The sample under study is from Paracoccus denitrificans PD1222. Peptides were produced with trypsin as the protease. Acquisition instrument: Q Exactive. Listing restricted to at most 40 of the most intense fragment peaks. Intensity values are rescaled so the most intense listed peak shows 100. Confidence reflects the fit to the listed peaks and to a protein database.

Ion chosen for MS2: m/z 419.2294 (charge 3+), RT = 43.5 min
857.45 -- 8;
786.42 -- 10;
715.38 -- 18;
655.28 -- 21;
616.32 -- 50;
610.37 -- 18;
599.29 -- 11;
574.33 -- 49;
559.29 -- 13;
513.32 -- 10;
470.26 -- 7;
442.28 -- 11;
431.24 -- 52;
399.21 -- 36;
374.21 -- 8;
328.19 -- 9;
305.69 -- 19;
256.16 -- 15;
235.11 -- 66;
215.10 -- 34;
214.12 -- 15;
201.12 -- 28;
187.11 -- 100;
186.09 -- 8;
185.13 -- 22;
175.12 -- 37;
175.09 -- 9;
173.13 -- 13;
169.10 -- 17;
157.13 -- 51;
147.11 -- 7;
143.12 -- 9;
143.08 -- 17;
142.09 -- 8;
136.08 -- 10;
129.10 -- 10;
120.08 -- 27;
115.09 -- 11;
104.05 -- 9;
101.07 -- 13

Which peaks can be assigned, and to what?
187.11 → a2
431.24 → y4
157.13 → internal LA-28
616.32 → y6
175.12 → y1
215.10 → b2
185.13 → internal LA
715.38 → y7
143.08 → internal AA
214.12 → internal AAA
256.16 → internal LAA
559.29 → y5
101.07 → Imm-Q
599.29 → y6-17
115.09 → internal AA-28
786.42 → y8
328.19 → b3
186.09 → internal GQ
857.45 → y9
374.21 → y3
470.26 → b5

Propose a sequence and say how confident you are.
1. DVLAAAVGQGAQR, confident

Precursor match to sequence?
Theoretical m/z = 419.2300, thus error = -1.3 ppm.

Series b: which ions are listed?
b2, b3 and b5.